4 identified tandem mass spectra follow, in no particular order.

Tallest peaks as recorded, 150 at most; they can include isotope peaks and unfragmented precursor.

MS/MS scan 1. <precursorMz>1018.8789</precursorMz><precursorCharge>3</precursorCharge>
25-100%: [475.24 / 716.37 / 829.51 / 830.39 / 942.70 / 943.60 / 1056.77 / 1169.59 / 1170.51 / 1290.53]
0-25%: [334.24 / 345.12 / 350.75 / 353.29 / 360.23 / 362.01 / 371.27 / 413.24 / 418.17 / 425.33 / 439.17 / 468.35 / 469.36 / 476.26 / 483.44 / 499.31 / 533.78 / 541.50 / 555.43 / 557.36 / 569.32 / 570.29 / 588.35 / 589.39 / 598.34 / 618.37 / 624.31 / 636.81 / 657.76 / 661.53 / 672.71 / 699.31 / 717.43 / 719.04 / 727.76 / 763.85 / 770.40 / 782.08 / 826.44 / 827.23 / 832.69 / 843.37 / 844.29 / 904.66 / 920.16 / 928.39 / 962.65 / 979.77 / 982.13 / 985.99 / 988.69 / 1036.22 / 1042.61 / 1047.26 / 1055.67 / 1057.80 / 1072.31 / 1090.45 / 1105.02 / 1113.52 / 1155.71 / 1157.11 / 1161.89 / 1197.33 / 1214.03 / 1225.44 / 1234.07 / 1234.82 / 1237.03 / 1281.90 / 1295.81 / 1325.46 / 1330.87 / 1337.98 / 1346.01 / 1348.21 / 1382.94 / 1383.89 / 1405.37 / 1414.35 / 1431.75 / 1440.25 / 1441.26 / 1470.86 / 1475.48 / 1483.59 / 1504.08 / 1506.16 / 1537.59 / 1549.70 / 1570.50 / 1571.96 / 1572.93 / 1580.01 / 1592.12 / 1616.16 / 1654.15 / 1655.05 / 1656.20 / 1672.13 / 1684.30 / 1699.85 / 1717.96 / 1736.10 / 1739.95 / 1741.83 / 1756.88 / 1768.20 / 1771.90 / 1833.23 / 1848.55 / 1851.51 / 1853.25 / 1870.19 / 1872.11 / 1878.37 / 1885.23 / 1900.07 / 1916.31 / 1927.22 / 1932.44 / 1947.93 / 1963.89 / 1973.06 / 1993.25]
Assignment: KGANPHLQDRDGAAPIHYAVQVGALQTVK [0.98]
Identified fragments: 475.24 y4, 588.35 y5 +L, 716.37 y7 +GA, 1042.61 y10 +VQV, 1113.52 y11 +A, 557.36 y11^2, 763.85 y14^2 +IHY, 1105.02 y21^2, 1169.59 y22^2 +Q, 371.27 b4, 468.35 b5 +P, 1431.75 b14, 1056.77 b20^2, 1234.07 b24^2, 1290.53 b25^2 +L, 1405.37 b27^2 +QT, 570.29 y5-18, 962.65 b18-18^2, 476.26 y4 13C, 589.39 y5 13C, 717.43 y7 13C

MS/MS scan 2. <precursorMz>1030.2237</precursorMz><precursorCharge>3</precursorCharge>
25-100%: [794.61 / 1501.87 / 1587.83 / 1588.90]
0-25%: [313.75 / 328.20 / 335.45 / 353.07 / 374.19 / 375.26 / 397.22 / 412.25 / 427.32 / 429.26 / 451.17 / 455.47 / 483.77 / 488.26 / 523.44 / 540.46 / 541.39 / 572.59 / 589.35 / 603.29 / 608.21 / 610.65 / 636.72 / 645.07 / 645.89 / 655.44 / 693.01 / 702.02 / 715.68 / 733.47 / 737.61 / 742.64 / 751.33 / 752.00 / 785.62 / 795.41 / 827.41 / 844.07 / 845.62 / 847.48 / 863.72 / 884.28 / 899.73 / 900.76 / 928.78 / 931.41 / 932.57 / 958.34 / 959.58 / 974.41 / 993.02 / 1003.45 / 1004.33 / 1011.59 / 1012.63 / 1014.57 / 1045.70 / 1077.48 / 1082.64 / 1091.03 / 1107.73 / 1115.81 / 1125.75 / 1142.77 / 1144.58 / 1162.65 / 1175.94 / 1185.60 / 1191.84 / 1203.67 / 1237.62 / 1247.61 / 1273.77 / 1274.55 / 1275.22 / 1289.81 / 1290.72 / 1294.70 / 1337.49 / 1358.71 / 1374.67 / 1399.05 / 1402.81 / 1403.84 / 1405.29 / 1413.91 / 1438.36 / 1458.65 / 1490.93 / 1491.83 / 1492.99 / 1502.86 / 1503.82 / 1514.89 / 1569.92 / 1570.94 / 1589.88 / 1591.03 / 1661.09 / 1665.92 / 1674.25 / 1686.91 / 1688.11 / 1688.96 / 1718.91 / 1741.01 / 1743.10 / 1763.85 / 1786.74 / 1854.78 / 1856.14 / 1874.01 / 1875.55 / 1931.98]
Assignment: AGVAKLDDGTTLFLVPPSDFLTDVLQVTR [0.99]
Identified fragments: 715.68 y6, 1191.84 y10, 1587.83 y14, 794.61 y14^2, 844.07 y15^2 +V, 900.76 y16^2 +L, 974.41 y17^2 +F, 540.46 b6, 928.78 b10, 1402.81 b14, 702.02 b14^2, 1501.87 b15 +V, 751.33 b15^2, 1237.62 b24^2, 1011.59 b11-18, 1012.63 b11-17, 693.01 b14-18^2, 541.39 b6 13C, 1403.84 b14 13C, 1502.86 b15 13C, 1588.90 y14 13C

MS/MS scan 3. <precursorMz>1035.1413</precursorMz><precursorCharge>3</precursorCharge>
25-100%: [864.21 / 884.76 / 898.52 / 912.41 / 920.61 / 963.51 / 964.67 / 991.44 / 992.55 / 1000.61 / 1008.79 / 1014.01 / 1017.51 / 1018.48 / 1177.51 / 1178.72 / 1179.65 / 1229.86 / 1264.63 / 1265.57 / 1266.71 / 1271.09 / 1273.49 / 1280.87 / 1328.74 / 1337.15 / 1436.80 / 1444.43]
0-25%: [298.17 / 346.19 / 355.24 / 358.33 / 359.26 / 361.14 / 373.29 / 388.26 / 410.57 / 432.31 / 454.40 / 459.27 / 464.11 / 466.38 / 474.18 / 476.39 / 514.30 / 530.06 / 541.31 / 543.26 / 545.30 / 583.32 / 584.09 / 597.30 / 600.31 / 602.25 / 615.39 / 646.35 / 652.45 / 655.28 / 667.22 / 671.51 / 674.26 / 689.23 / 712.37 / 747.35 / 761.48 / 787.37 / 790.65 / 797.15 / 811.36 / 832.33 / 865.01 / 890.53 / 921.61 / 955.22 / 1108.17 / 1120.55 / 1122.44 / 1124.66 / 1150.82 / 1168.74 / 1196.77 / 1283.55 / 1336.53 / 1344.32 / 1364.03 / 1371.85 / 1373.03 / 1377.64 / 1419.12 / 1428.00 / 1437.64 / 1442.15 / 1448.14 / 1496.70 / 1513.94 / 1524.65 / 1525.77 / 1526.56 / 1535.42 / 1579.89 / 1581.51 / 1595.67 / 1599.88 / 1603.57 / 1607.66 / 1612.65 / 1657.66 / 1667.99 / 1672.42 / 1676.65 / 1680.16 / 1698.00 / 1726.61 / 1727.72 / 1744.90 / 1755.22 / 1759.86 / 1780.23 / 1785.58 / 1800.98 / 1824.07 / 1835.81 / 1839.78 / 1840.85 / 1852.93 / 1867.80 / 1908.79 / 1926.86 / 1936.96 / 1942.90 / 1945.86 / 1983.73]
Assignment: IPFKEPSPDEEFYM[Oxidation]ISGETEDTIAEGR [0.99]
Identified fragments: 361.14 y3 +EGR, 432.31 y4 +A, 545.30 y5 +I, 646.35 y6 +T, 761.48 y7 +D, 890.53 y8 +E, 991.44 y9 +T, 1120.55 y10 +E, 1177.51 y11 +G, 1264.63 y12 +S, 1377.64 y13 +I, 689.23 y13^2, 1524.65 y14 +M[Oxidation], 1196.77 y21^2, 358.33 b3 +IPF, 615.39 b5 +KE, 712.37 b6 +P, 1579.89 b13, 790.65 b13^2, 1726.61 b14 +M[Oxidation], 864.21 b14^2, 1839.78 b15 +I, 920.61 b15^2, 1926.86 b16 +S, 1983.73 b17 +G, 1229.86 b21^2, 1336.53 b23^2 +TI, 1436.80 b25^2 +AE, 1945.86 y17-18, 597.30 b5-18, 1122.44 b10-18, 1908.79 b16-18, 1271.09 b22-18^2, 1265.57 y12 13C, 1525.77 y14 13C, 1840.85 b15 13C

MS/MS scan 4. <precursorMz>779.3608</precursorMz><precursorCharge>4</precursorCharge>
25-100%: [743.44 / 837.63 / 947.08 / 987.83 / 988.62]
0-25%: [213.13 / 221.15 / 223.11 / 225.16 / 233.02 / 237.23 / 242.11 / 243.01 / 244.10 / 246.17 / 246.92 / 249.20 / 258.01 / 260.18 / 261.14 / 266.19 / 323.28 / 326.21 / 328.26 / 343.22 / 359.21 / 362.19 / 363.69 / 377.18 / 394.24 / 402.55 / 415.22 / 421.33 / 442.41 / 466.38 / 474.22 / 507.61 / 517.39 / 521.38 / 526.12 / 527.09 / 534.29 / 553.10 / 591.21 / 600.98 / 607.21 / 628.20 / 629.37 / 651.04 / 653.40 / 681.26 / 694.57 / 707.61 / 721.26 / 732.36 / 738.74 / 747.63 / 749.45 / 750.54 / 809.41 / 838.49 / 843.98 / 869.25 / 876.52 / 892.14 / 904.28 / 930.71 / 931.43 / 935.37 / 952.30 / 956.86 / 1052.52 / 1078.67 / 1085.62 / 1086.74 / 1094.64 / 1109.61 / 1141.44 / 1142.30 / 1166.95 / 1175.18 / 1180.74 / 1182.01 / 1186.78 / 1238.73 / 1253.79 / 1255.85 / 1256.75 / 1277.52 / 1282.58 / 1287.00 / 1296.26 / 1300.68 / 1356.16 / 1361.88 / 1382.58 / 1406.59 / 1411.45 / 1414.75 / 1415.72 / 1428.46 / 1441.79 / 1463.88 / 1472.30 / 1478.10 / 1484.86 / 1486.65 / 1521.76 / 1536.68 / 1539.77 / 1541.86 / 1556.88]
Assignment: TFKYEIDDENWNPTYLSDEHLEDLK [0.99]
Identified fragments: 260.18 y2 +LK, 442.41 y7^2, 1085.62 y9 +SD, 681.26 y11^2 +YL, 837.63 y14^2 +NPT, 930.71 y15^2 +W, 987.83 y16^2 +N, 1109.61 y18^2 +DE, 1166.95 y19^2 +D, 377.18 b3 +TFK, 1141.44 b9, 628.20 b10^2 +N, 1441.79 b11 +W, 721.26 b11^2, 242.11 y2-18, 359.21 b3-18, 1086.74 y9 13C

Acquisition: The sample comes from Arabidopsis thaliana. The digestion used trypsin. Spectra were acquired on LTQ Orbitrap Velos. The fragment scans are low resolution (about ±0.5 m/z).